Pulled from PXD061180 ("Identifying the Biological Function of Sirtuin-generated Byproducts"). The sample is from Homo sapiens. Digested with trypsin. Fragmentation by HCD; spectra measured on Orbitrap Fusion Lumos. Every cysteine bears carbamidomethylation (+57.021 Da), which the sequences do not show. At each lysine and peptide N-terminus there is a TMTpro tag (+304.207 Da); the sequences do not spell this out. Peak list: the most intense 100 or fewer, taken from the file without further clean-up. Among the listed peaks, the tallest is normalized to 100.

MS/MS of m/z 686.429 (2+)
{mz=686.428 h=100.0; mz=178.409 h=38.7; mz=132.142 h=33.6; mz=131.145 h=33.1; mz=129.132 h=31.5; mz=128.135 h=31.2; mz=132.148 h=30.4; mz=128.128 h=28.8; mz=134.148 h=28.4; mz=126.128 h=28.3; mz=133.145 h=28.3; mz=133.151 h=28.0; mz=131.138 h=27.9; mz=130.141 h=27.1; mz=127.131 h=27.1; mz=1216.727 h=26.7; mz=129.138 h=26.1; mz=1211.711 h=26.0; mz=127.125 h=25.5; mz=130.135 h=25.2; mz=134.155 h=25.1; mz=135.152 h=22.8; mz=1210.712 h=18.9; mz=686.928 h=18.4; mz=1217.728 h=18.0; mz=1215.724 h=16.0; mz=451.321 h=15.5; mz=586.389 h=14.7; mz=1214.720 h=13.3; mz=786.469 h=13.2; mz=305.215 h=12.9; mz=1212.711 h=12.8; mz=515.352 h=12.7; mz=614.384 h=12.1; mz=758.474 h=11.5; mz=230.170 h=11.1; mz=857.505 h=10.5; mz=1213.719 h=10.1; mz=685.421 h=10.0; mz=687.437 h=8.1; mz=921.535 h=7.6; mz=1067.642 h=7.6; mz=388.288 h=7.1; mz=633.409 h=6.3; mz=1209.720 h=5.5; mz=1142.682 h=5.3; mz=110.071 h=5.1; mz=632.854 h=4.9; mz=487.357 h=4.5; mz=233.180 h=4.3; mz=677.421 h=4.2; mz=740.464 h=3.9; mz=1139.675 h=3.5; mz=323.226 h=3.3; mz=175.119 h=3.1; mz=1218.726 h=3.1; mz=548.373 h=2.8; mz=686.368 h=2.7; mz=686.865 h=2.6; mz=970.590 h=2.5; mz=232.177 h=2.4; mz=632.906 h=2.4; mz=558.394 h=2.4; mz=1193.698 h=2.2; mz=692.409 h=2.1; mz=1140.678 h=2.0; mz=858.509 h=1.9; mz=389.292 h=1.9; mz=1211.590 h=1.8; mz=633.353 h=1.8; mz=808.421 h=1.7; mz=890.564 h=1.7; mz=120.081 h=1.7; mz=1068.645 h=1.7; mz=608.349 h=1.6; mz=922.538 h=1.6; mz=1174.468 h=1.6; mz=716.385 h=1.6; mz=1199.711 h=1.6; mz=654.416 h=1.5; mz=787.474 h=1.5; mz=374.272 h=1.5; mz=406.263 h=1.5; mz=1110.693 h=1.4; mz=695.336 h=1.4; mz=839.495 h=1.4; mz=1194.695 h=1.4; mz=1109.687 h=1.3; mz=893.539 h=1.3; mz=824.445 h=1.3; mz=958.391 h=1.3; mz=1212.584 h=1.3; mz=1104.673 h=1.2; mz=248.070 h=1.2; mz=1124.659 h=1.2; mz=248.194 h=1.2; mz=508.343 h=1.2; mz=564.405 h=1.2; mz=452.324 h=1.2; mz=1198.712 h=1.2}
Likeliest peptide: PLATAYK [probable, 95%]
Modifications: only the fixed ones
Monoisotopic mass: 1370.8419 Da
Bond coverage: 5 of 6
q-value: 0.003
Organism: Homo sapiens
Fragment matches: 126.128: reporter ion, 127.125: reporter ion, 127.131: reporter ion, 128.128: reporter ion, 128.135: reporter ion, 129.132: reporter ion, 129.138: reporter ion, 130.135: reporter ion, 130.141: reporter ion, 131.138: reporter ion, 131.145: reporter ion, 132.142: reporter ion, 132.148: reporter ion, 133.145: reporter ion, 133.151: reporter ion, 134.148: reporter ion, 134.155: reporter ion, 135.152: reporter ion, 305.215: intact tag, 374.272: a1, 451.321: y1, 452.324: y1 M+1, 487.357: a2, 515.352: b2, 558.394: a3, 586.389: b3, 614.384: y2, 677.421: prec-18^2+, 686.428: prec^2+, 686.928: prec^2+ M+1, 687.437: prec^2+ M+2, 740.464: b5-18, 758.474: b5, 786.469: y4, 787.474: y4 M+1, 839.495: y5-18, 857.505: y5, 858.509: y5 M+1, 893.539: a6, 921.535: b6, 922.538: b6 M+1, 970.590: y6